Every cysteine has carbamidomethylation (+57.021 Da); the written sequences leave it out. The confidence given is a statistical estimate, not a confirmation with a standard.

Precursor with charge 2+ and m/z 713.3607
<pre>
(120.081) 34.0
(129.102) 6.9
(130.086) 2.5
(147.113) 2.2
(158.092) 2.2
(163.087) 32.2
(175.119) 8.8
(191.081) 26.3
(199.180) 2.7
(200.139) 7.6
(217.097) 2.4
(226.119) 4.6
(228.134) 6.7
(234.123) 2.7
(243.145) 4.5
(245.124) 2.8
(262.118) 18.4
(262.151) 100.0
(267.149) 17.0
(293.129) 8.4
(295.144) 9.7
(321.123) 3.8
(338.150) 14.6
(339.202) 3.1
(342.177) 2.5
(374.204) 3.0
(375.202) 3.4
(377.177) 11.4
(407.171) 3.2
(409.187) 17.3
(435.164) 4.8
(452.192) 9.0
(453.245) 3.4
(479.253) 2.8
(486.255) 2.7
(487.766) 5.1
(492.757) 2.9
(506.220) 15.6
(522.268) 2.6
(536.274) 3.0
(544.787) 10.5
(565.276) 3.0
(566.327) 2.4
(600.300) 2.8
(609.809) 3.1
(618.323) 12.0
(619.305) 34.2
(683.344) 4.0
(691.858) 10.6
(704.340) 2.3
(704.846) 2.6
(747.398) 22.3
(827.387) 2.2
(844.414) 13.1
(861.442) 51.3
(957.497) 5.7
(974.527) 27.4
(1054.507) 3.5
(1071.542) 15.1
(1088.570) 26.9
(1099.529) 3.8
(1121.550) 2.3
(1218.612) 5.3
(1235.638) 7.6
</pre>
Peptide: (carb)-FFNLNKLEDSR 0.99
Mods: carbamylation on the N-terminus | Calculated mass: 1424.7048 Da | Mass error: +1.4 ppm | Explained intensity: 82% | Cleavages seen: 10 of 10 | From protein: Cytoplasmic aconitate hydratase (ACO1, P21399) | Location: 21-31
Assigned peaks: 262.151 y2 | 861.442 y7 | 619.305 y5 | 120.081 imm. F | 163.087 a1 | 974.527 y8 | 1088.570 y9 | 191.081 b1 | 747.398 y6 | 262.118 int. FN | 506.220 y4 | 1071.542 y9-NH3 | 338.150 b2 | 844.414 y7-NH3 | 618.323 y10²⁺ | 377.177 y3 | 544.787 y9²⁺ | 452.192 b3 | 175.119 y1 | 200.139 int. NL-CO | 1235.638 y10 | 228.134 int. NL | 957.497 y8-NH3 | 1218.612 y10-NH3 | 487.766 y8²⁺ | 435.164 b3-NH3 | 243.145 int. NK | 375.202 int. FNL | 609.809 y10-NH3²⁺ | 536.274 y9-NH3²⁺ | 374.204 y6²⁺ | 565.276 b4 | 479.253 y8-NH3²⁺ | 245.124 y2-NH3 | 486.255 int. KLED | 234.123 int. FN-CO | 704.846 parent-NH3²⁺ | 342.177 int. NLN | 158.092 y1-NH3

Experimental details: Species: Homo sapiens. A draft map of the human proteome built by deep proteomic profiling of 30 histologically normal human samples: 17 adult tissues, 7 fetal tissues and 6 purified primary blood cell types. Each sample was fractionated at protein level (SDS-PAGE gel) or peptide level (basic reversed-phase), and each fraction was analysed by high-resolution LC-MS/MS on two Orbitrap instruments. The sample: clinical group: histologically normal; time: fetal; material: testis; extract: basic reversed-phase peptide fractionation; method: basic reversed-phase fractionation, LTQ Orbitrap Elite; fraction: 22. Protein cleavage by trypsin. Method used for fragmentation: HCD.